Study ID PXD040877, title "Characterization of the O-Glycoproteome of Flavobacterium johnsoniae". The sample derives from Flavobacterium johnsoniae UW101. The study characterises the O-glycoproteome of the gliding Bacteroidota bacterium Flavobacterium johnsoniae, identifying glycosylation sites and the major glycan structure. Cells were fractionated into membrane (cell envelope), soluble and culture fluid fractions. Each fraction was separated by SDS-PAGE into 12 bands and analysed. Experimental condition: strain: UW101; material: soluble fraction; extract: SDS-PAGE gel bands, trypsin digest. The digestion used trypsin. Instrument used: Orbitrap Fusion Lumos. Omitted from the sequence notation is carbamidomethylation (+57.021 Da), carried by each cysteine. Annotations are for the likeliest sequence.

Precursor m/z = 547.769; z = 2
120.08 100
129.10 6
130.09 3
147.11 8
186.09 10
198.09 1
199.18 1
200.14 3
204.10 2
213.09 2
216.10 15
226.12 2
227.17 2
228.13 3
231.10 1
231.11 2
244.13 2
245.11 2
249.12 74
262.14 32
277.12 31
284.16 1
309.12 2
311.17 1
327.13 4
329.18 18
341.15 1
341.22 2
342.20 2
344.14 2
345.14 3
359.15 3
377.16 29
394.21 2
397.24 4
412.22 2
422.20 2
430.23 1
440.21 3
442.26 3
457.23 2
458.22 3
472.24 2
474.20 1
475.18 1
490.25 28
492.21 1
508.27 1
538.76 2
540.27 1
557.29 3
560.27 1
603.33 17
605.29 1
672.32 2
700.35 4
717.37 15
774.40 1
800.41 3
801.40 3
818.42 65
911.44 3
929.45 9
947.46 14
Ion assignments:
- 147.11: y1
- 262.14: y2
- 377.16: y3
- 490.25: y4
- 603.33: y5
- 717.37: y6
- 818.42: y7
- 947.46: y8
- 277.12: b2
- 492.21: b4
- 605.29: b5
- 129.10: y1-18
- 130.09: y1-17
- 244.13: y2-18
- 245.11: y2-17
- 359.15: y3-18
- 472.24: y4-18
- 700.35: y6-17
- 800.41: y7-18
- 801.40: y7-17
- 929.45: y8-18
- 474.20: b4-18
- 475.18: b4-17
- 249.12: a2
- 538.76: p-18^2
- 198.09: int(TN-18)
- 199.18: int(LL-28)
- 200.14: int(NL-28)
- 213.09: int(ET-18)
- 216.10: int(TN)
- 227.17: int(LL)
- 228.13: int(NL)
- 231.10: int(ET)
- 311.17: int(TNL-18)
- 327.13: int(ETN-18)
- 329.18: int(TNL)
- 341.22: int(NLL)
- 342.20: int(LLD)
- 344.14: int(LDD)
- 345.14: int(ETN)
- 442.26: int(TNLL)
- 457.23: int(LLDD)
- 458.22: int(ETNL)
- 120.08: imm. F
Rank 1: FETNLLDDK, almost certain
PTMs: none | Elemental formula: C48H75N11O18 | Calculated mass: 1093.5292 Da | Cleavages seen: 8 of 8 | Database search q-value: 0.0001 | Protein: Glutamate--tRNA ligase (gltX, A5FL73) | Position in protein: 184-192 | Organism: Flavobacterium johnsoniae | Precursor neutral mass: 1093.523 Da | Residues the ladder does not order: none